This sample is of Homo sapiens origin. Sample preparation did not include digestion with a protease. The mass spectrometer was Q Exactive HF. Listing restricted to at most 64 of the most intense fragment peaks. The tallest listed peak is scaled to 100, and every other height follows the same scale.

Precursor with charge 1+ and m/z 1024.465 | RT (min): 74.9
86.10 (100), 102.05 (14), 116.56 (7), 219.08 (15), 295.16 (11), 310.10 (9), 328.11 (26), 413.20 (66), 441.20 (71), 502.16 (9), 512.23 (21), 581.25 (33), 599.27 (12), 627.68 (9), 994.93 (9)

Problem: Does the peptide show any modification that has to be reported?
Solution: Yes, this peptide has cyclisation to pyroglutamate on the N-terminus.

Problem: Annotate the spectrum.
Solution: 295.16 (y2); 328.11 (b3); 441.20 (b4); 512.23 (b5); 599.27 (b6); 581.25 (b6-H2O); 413.20 (a4); 219.08 (int SM); 86.10 (immonium L/I); 102.05 (immonium E)

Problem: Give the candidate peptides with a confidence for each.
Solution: [Gln->pyro-Glu]-QSEIASMLY
P(correct): 99%

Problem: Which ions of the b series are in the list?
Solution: b3, b4, b5 and b6.

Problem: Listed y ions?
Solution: y2.